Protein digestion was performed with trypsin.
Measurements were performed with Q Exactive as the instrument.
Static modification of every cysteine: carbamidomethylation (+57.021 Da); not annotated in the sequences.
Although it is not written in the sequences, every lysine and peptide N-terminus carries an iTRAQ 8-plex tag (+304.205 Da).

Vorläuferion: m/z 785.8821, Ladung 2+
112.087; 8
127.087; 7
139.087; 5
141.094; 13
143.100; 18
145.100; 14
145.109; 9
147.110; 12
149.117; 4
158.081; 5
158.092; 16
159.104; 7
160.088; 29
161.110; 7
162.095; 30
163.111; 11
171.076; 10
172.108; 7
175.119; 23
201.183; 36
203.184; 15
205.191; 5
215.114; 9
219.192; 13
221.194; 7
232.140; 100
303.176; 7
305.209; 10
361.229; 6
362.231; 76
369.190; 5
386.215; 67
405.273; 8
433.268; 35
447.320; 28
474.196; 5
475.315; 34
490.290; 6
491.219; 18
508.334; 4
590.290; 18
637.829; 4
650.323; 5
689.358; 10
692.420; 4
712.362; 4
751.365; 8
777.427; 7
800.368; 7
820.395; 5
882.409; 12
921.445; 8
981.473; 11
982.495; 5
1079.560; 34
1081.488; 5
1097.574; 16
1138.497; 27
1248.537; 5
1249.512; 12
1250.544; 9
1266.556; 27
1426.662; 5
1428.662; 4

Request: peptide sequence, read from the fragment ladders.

Since the precursor at m/z 785.8821 has charge 2+, its neutral mass is 1569.750 Da.

For the y series, read from the C-terminus and start from water plus a proton (19.018):
y1 175.119: +156.101 = R
y2 232.140: +57.021 = G
y? 491.219: +259.079 = unidentified residues
y? 590.290: +99.071 = V
y? 689.358: +99.068 = V
y? 820.395: +131.037 = M
y? 921.445: +101.050 = T
y? 1081.488: +160.043 = C(+57.02)
y? 1138.497: +57.009 = G
Between the last y ion and the whole peptide (MH+): 432.26 = Q with the terminal +304.21

b fragments, read from the N-terminus, starting with one proton (1.007):
b1 433.268: +432.261 = Q with the terminal +304.21
b2 490.290: +57.022 = G
b3 650.323: +160.033 = C(+57.02)
b4 751.365: +101.042 = T
b5 882.409: +131.044 = M
b6 981.473: +99.064 = V

Sequence with mass gaps: QGCTMVV{259.079}GR.

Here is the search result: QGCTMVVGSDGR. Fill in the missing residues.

Gap 259.079 -> GSD (259.080)
Its calculated mass is 1569.755 Da, and the precursor gives 1569.750.

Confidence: high, 99%
What each peak is: {"Imm-R-NH3": 112.087, "y1-NH3+": 158.092, "y1+": 175.119, "y2-NH3+": 215.114, "y2+": 232.140, "a1+": 405.273, "b1+": 433.268, "y5-NH3+": 474.196, "b2+": 490.290, "y5+": 491.219, "y6+": 590.290, "b3+": 650.323, "y7+": 689.358, "b4+": 751.365, "y8+": 820.395, "b5+": 882.409, "y9+": 921.445, "b6+": 981.473, "y10+": 1081.488, "y11+": 1138.497}